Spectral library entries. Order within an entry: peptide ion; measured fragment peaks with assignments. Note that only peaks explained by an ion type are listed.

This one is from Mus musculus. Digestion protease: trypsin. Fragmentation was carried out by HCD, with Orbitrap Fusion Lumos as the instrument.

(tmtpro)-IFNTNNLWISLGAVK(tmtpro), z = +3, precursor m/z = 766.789
120.081 6 immonium F
159.092 89 immonium W
173.129 6 IS-CO internal
201.123 7 IS internal
229.093 6 NN internal
258.145 4 SLG internal
272.176 12 LW-CO internal
300.171 7 LW internal
305.214 10 whole tag
329.181 3 SLGA internal
330.142 4 NTN internal
369.193 14 WIS-H2O internal
387.203 4 WIS internal
390.304 7 a1+
418.299 36 b1+
451.320 100 y1+
550.389 59 y2+
565.367 21 b2+
621.426 29 y3+
678.448 92 y4+
679.409 24 b3+
780.458 21 b4+
791.532 17 y5+
878.564 34 y6+
894.501 20 b5+
980.550 6 a6+
991.520 6 b6-NH3+
991.647 11 y7+
1008.544 60 b6+
1093.636 11 a7+
1104.601 8 b7-NH3+
1121.628 79 b7+
1307.710 6 b8+
Confidence: 99%

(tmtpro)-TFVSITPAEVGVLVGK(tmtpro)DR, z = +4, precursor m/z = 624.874
120.081 10 immonium F
141.102 11 PA-CO internal
169.097 21 PA internal
173.129 7 SI-CO internal
175.119 14 y1+
197.128 6 IT-H2O internal
201.124 6 SI internal
215.139 6 IT internal
270.145 6 TPA internal
298.140 23 PAE internal
302.171 8 SIT internal
305.215 11 whole tag
397.208 6 PAEV internal
406.262 17 b1+
496.315 5 y6++
515.310 9 y12+++
515.644 10 y12+++ iso1
535.322 5 b2-H2O+
553.332 46 b2+
574.360 33 y8++
652.400 42 b3+
688.416 29 y10++
721.421 65 b4-H2O+
723.935 34 y11++
739.432 65 b4+
772.461 100 y12++
779.469 9 y4+
822.985 19 y13++
834.507 10 b5-H2O+
852.516 17 b5+
878.538 8 y5+
953.564 15 b6+
991.622 11 y6+
1147.715 14 y8+
Confidence: 99%

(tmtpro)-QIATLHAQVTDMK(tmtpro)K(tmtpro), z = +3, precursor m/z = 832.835
110.071 65 immonium H
305.215 76 whole tag
433.272 78 b1+
451.320 100 y1+
484.794 53 b6++
507.837 50 y3++
520.314 41 b7++
546.359 51 b2+
617.395 66 b3+
718.443 75 b4+
807.435 64 b12++
813.522 40 b5-H2O+
883.623 46 y2+
968.580 36 b6+
1032.597 49 y13++
1129.694 40 y4+
1230.747 68 y5+
Confidence: 99%

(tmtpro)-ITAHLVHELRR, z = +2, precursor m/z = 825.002
110.071 43 immonium H
175.119 70 y1+
305.215 20 whole tag
390.303 14 a1+
418.299 29 b1+
444.303 9 y3+
590.387 8 b3+
699.446 8 a4+
710.410 9 y5+
727.444 15 b4+
737.945 13 b10++
815.996 14 p-H2O++
816.489 100 p-NH3++
840.531 13 b5+
939.598 16 b6+
1042.600 7 y8-NH3+
1231.702 13 y10+
1318.762 7 b9+
1319.763 9 b9+ iso1
1474.879 19 b10+
Confidence: 99%

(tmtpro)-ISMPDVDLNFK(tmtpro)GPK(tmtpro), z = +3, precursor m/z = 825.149
120.081 36 immonium F
305.215 72 whole tag
390.304 30 a1+
418.299 73 b1+
427.183 19 PDVD internal
451.320 100 y1+
505.330 62 b2+
548.375 48 y2+
605.395 78 y3+
608.380 23 a3+
618.361 20 b3-H2O+
636.371 66 b3+
649.911 10 y6++
706.453 31 y7++
848.450 32 b5+
919.535 15 y11++
920.043 30 y11++ iso1
935.029 11 b11++
963.540 10 b12++
1062.547 26 b7+
1289.677 11 b9+
Confidence: 85%